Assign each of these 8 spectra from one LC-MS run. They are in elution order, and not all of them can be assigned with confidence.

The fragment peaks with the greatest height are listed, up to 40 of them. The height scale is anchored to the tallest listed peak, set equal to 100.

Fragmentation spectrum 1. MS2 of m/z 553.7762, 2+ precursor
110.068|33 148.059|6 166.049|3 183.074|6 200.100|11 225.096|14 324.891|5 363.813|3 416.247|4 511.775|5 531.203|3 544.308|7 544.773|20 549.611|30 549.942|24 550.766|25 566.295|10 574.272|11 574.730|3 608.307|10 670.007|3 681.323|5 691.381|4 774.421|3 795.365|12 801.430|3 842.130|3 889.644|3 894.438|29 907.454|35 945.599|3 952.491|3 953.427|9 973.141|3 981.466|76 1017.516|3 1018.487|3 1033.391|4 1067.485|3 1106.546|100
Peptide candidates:
* AQTDFQATPK	probable
Theoretical neutral mass: 1105.5404 Da
Intensity explained: 36%
Assignments: 183.074 b2-NH3, 200.100 b2, 416.247 y4, 544.308 y5, 544.773 precursor-H2O 2+, 691.381 y6, 907.454 y8, 1017.516 y9-H2O, 1018.487 y9-NH3, 1106.546 precursor

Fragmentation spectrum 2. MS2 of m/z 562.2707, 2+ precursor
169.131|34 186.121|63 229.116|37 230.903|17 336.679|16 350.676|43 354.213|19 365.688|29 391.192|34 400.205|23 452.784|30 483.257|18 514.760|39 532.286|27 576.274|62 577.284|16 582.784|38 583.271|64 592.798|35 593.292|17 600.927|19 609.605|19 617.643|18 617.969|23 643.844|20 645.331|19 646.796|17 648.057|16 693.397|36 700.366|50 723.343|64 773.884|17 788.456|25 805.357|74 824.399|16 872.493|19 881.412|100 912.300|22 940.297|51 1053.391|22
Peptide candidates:
* EIGTFANSER	confident
Theoretical neutral mass: 1122.5306 Da
Intensity explained: 20%
From protein: Dephospho-CoA kinase (CPM_1379, A0A1N5VJK8)
Assignments: 391.192 y3, 576.274 y5, 723.343 y6, 881.412 y8

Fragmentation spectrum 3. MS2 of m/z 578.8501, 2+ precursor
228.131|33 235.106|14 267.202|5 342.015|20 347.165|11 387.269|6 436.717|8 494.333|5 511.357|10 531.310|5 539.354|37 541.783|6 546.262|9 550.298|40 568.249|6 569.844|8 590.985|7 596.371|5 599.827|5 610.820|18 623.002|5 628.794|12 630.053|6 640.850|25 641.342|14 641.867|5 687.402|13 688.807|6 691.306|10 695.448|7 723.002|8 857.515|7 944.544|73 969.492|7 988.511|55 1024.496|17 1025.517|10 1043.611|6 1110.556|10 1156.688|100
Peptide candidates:
* IVSGLGVISSPK	probable
Theoretical neutral mass: 1155.6863 Da
Intensity explained: 32%
Assignments: 531.310 y5, 569.844 precursor-H2O 2+, 687.402 y7, 857.515 y9, 944.544 y10, 1043.611 y11, 1156.688 precursor

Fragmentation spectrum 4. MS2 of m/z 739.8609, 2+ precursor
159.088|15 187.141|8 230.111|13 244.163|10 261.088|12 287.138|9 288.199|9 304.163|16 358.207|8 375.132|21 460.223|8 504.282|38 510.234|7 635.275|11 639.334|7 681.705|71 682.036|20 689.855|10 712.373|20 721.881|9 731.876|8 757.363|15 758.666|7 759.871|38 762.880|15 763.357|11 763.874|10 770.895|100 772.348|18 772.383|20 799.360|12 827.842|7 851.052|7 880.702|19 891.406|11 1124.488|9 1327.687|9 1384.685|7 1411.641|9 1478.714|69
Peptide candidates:
* AGLIDEADNIYER	possible
Assignments: 287.138 y2-NH3, 304.163 y2, 1124.488 y9, 1478.714 precursor

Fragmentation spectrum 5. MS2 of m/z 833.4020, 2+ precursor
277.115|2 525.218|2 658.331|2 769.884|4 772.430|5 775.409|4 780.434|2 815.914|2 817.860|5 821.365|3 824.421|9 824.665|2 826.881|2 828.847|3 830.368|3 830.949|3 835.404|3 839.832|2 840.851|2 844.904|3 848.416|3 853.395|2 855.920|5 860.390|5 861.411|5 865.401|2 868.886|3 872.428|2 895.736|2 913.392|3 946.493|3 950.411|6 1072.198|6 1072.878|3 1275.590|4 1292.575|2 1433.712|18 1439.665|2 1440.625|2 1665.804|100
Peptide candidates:
* LLFDNLESDDLESR	probable
Theoretical neutral mass: 1664.7893 Da
Intensity explained: 48%
Assignments: 821.365 y7, 950.411 y8, 1275.590 b11, 1292.575 y11, 1665.804 precursor

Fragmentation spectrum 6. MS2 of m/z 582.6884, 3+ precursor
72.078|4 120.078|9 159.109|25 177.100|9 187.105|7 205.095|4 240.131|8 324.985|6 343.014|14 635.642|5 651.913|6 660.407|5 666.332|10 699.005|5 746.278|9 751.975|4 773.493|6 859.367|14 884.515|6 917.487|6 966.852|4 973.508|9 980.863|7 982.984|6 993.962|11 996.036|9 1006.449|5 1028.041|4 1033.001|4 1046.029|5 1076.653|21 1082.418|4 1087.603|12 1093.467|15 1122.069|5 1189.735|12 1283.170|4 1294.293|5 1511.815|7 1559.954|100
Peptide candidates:
* SVGTVILGFVLNGTLKK	probable
Theoretical neutral mass: 1745.0451 Da
Intensity explained: 41%
Assignments: 120.078 immonium F, 187.105 b2, 651.913 y12 2+, 660.407 y6, 751.975 y14 2+, 773.493 y7, 1076.653 y10, 1189.735 y11, 1559.954 y15

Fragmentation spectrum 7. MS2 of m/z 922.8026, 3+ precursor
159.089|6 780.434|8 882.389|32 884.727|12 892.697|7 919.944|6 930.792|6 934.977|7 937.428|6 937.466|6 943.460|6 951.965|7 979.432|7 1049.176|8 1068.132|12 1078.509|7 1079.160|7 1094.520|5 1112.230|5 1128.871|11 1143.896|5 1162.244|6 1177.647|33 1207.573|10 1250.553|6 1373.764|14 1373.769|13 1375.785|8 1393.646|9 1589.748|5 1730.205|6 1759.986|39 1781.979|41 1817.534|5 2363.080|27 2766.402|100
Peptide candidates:
* FFLDGSPDNTLWPVPLTVVYSDGVK	possible
Assignments: 159.089 immonium W, 780.434 y14 2+, 1177.647 y11, 1207.573 b11, 1373.769 y13, 1393.646 b12, 1589.748 b14, 2766.402 precursor

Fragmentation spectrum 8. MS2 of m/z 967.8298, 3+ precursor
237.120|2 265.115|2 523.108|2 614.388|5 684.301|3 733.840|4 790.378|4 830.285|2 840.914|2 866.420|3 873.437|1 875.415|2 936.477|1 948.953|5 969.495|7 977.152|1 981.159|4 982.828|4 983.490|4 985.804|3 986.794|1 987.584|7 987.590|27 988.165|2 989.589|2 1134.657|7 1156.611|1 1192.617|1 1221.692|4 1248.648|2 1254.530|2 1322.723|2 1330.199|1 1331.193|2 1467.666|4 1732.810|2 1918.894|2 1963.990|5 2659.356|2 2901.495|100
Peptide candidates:
* TYYDDGDPIDVIVLTSFPLYPGTIVK	probable
Theoretical neutral mass: 2900.4735 Da
Intensity explained: 63%
From protein: Inorganic pyrophosphatase (ppa, A0A1N5T5Z9)
Assignments: 237.120 a2, 265.115 b2, 614.388 y6, 830.285 b7, 987.590 y9, 1134.657 y10, 1221.692 y11, 1254.530 b11, 1322.723 y12, 2901.495 precursor

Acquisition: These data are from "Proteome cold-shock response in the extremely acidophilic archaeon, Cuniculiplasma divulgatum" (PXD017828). Sample origin: Cuniculiplasma divulgatum. The study asks how the acidophilic archaeon Cuniculiplasma divulgatum responds to a short cold shock. Triplicate exponential cultures grown at 37 °C were split; one half was placed at 0 °C for 3 h while the other half stayed at 37 °C, and intracellular proteomes were compared by label-free quantification. Sample conditions: strain: S5 (JCM 30642T); material: cells; medium: modified DSMZ medium 88. The enzyme used for digestion was trypsin.